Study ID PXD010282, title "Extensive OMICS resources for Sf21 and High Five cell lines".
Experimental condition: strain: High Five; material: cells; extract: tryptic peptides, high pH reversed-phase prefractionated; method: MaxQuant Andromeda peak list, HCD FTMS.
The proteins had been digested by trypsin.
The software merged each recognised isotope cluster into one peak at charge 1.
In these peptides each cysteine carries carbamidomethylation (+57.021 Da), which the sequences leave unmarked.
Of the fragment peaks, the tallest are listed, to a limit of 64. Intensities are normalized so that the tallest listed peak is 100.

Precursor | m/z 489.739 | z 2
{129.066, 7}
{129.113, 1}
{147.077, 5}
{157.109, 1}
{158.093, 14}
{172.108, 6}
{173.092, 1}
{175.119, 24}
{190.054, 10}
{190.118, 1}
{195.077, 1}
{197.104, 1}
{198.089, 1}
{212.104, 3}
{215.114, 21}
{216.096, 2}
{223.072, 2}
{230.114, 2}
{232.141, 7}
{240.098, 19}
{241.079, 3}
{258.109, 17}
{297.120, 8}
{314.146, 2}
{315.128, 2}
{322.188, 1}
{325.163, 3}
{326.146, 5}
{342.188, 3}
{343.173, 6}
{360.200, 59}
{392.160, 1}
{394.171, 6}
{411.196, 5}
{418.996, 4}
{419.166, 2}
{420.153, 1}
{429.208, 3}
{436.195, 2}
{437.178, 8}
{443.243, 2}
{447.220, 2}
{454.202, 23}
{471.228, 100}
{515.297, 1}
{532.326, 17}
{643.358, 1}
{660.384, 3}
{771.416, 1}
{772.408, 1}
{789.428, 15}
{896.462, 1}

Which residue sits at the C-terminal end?
It is arginine (R).

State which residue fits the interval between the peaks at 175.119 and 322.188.
The gap is 147.069, which matches phenylalanine (F), residue mass 147.068.

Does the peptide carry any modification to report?
Yes - acetylation on the N-terminus and oxidation on M1.

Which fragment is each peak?
175.12 -> y1; 532.33 -> y4; 789.43 -> y6; 158.09 -> y1-NH3; 190.05 -> b1; 660.38 -> y5; 515.30 -> y4-NH3; 157.11 -> y1-H2O; 643.36 -> y5-NH3; 772.41 -> y6-NH3; 771.42 -> y6-H2O; 322.19 -> y2; 129.11 -> R immonium

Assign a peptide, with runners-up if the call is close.
(ac)-M(ox)EQPLFR
Est. probability: 0.99